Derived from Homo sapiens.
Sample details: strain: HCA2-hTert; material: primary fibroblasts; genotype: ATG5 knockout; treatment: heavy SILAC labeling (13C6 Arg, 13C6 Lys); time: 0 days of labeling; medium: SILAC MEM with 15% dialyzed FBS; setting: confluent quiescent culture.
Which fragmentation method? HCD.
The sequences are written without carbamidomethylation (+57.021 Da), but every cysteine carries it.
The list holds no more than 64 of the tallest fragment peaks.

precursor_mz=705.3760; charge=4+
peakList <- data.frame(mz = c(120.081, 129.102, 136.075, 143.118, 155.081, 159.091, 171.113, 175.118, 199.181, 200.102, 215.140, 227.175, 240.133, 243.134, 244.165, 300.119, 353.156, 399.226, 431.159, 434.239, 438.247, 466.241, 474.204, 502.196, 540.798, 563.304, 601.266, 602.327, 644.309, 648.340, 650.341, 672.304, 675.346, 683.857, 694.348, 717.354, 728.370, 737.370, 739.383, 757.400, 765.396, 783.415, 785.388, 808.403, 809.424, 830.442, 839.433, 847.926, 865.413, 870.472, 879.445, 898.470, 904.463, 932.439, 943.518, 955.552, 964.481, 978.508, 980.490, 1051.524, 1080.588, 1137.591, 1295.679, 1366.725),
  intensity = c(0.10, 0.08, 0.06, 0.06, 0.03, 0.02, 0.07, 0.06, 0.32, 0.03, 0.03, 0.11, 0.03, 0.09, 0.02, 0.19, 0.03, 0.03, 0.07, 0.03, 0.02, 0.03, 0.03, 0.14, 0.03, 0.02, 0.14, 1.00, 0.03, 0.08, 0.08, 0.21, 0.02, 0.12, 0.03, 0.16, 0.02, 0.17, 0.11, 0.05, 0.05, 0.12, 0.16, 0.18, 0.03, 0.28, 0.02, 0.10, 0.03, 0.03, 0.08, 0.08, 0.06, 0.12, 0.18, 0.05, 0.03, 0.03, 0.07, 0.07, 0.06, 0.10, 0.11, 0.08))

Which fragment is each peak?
{"y1": 175.12, "y4": 434.24, "y6": 602.33, "y7": 717.35, "y8": 830.44, "y9": 943.52, "y10": 1080.59, "y10^2+": 540.80, "y11": 1137.59, "y13": 1295.68, "y13^2+": 648.34, "y14": 1366.73, "y14^2+": 683.86, "y16^2+": 783.42, "y17^2+": 847.93, "y18^2+": 904.46, "b2": 227.18, "b7": 728.37, "b9": 898.47, "y14-NH3^2+": 675.35, "y15-NH3^2+": 739.38, "b8-H2O": 809.42, "a2": 199.18, "a9": 870.47, "int AV-CO": 143.12, "int AV": 171.11, "int AQ": 200.10, "int LE-CO": 215.14, "int LE": 243.13, "int PSD": 300.12, "int GTGH": 353.16, "int PSDM": 431.16, "int PSDMA": 502.20, "int PSDMAV": 601.27}

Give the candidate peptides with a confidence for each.
LLPSDMAVALLEAQAGTGHIIDPATSAR, probability 99%

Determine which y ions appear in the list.
y1, y4, y6, y7, y8, y9, y10, y11, y13, y14, y16, y17 and y18.

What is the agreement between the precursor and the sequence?
Taking 705.3746 as the calculated m/z, the error equals +1.9 ppm.